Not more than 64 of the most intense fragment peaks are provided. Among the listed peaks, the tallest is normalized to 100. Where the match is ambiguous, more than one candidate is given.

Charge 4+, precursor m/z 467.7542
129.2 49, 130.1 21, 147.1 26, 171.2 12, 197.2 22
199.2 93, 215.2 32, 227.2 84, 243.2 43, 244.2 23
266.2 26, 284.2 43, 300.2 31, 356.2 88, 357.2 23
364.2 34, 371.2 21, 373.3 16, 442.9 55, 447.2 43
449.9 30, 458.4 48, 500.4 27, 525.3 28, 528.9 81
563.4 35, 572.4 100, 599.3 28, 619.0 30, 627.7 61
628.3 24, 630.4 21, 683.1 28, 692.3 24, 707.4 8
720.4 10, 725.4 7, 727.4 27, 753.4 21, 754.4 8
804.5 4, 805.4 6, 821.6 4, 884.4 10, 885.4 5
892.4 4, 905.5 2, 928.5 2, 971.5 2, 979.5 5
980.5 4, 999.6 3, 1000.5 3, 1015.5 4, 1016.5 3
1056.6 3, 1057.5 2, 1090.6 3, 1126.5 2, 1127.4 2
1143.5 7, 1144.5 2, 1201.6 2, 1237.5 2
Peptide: ILELQQSGDMDILKHK
Confidence: 0.99
PTMs: none; Monoisotopic mass: 1866.9873 Da; Precursor error: +0.2 ppm; Explained intensity: 54%; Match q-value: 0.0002; Species: Mus musculus
Matched peaks: 129.2 [y1-H2O+] | 147.1 [y1+] | 199.2 [a2+] | 227.2 [b2+] | 266.2 [y2-H2O+] | 284.2 [y2+] | 356.2 [b3+] | 357.2 [b3+ M+1] | 442.9 [y7++] | 500.4 [y8++] | 525.3 [y4+] | 528.9 [y9++] | 572.4 [y10++] | 707.4 [b6-H2O+] | 720.4 [b13-H2O++ or b13-NH3++] | 725.4 [b6+] | 753.4 [y6+] | 754.4 [y6+ M+1] | 821.6 [y14++] | 884.4 [y7+] | 885.4 [y7+ M+1] | 999.6 [y8+] | 1056.6 [y9+] | 1057.5 [y9+ M+1] | 1126.5 [y10-NH3+] | 1127.4 [y10-NH3+ M+1] | 1143.5 [y10+] | 1144.5 [y10+ M+1]

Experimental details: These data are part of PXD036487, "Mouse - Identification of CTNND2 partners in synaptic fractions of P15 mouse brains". The analysed material came from Mus musculus. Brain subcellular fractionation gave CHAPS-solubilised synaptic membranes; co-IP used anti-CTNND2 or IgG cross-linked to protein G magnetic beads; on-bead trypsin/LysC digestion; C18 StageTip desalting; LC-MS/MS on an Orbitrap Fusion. Sample details: strain: Swiss; material: brain synaptic membrane fraction; time: postnatal day 15. Peptides were produced with trypsin as the protease. Spectra were recorded on Orbitrap Fusion using HCD fragmentation. Fragment tolerance: 0.5 m/z.